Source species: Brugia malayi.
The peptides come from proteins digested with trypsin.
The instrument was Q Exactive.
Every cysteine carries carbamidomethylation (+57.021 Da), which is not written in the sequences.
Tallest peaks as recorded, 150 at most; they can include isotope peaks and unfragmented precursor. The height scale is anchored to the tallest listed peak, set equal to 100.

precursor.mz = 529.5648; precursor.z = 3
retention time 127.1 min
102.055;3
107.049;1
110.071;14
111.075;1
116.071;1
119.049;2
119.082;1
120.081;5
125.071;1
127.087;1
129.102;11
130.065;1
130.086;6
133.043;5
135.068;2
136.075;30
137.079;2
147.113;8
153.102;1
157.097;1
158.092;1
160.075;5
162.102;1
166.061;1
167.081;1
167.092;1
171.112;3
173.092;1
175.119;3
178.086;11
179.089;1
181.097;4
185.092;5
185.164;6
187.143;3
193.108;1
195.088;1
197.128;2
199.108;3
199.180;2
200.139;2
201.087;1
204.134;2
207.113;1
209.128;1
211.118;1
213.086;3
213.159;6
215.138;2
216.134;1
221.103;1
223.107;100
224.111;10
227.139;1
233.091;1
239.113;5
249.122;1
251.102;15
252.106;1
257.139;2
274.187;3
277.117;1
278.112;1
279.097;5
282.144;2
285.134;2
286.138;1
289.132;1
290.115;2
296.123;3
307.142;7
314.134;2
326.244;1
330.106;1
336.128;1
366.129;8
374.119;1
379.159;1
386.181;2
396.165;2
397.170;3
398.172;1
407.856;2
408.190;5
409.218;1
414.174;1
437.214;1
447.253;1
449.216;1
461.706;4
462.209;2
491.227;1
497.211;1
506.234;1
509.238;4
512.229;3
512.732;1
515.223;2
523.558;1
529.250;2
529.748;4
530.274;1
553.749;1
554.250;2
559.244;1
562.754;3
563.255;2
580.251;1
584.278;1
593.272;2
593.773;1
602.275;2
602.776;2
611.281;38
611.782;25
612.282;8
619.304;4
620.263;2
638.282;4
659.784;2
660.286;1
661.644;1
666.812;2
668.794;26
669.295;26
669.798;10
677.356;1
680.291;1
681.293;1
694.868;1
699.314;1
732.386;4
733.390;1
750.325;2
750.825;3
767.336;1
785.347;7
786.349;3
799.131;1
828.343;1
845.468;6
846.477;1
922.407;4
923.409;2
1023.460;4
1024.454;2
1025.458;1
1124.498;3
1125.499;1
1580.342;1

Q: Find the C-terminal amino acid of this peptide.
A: K, lysine.

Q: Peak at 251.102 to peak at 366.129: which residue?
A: Gap 115.027: aspartate (D), residue mass 115.027.

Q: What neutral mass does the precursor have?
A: Mass (neutral) 1585.673 Da, computed as (m/z − 1.00728) × 3.

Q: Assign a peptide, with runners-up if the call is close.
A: SYDPTTHFETTCK (confidence 0.99)

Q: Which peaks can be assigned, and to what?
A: immonium E (102.055); immonium H (110.071); immonium H+i (111.075); immonium F (120.081); y1-H2O (129.102); y1-NH3 (130.086); immonium C(cam) (133.043); immonium Y (136.075); immonium Y+i (137.079); y1 (147.113); internal PT-CO (171.112); internal PT-H2O (181.097); internal DP-CO (185.092); internal PT (199.108); internal TH-CO (211.118); internal DP (213.086); internal TH-H2O (221.103); a2 (223.107); a2+i (224.111); b2-H2O (233.091); internal TH (239.113); internal FE-CO (249.122); b2 (251.102); b2+i (252.106); internal HF-CO (257.139); internal FE (277.117); internal YD (279.097); internal HF (285.134); y2-H2O (289.132); y2-NH3 (290.115); internal DPT-H2O (296.123); y2 (307.142); internal DPT (314.134); b3 (366.129); internal THF (386.181); internal HFE-H2O (396.165); y10^3 (407.856); y3 (408.190); internal HFE (414.174); internal PTTH (437.214); y7^2 (461.706); y7^2+i (462.209); y4-H2O (491.227); y4 (509.238); y8^2 (512.229); y8^2+i (512.732); internal THFE (515.223); precursor-H2O^3 (523.558); y9-H2O^2 (553.749); y9^2 (562.754); y9^2+i (563.255); internal PTTHF (584.278); y10-H2O^2 (602.275); y10-H2O^2+i (602.776); y10^2 (611.281); y10^2+i (611.782); y10^2+2i (612.282); y5-H2O (620.263); y5 (638.282); y11-H2O^2 (659.784); y11-H2O^2+i (660.286); y11^2 (668.794); y11^2+i (669.295); y11^2+2i (669.798); y12^2 (750.325); y12^2+i (750.825); y6-H2O (767.336); y6 (785.347); y6+i (786.349); y7 (922.407); y7+i (923.409); y8 (1023.460); y9 (1124.498); y9+i (1125.499)